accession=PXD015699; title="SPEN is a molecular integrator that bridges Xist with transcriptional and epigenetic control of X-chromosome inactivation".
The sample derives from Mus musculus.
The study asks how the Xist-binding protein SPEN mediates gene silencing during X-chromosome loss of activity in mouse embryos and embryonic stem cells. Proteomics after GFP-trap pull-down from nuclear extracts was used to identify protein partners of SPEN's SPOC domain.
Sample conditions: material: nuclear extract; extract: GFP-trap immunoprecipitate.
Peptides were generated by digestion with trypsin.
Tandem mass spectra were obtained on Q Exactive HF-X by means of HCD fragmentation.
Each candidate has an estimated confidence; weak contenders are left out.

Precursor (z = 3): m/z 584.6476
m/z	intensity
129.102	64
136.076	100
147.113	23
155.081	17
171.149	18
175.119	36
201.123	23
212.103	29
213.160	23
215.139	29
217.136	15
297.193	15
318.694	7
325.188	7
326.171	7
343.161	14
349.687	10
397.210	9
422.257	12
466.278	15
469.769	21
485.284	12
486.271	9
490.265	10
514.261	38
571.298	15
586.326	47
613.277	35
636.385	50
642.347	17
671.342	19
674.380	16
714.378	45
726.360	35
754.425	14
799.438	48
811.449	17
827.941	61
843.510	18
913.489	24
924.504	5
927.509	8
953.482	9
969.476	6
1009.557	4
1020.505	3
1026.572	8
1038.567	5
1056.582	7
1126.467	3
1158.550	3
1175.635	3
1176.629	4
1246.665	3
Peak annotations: 147.113 [y1 +K]; 466.278 [y3 +YR]; 636.385 [y5 +GL]; 318.694 [y5++]; 799.438 [y6 +Y]; 913.489 [y7 +N]; 1026.572 [y8 +L]; 613.277 [b5]; 726.360 [b6 +L]; 953.482 [b8 +LN]; 129.102 [y1-H2O]; 1009.557 [y8-NH3]; 136.076 [Y immonium]
Candidate peptides:
1. M[Oxidation]THNLLLNYGLYRK | firm, 99%
Modified residues: oxidation on M1
Monoisotopic mass: 1750.9189 Da
Mass error: +1.2 ppm
Share of listed intensity explained: 39%
Cleavages seen: 7 of 13
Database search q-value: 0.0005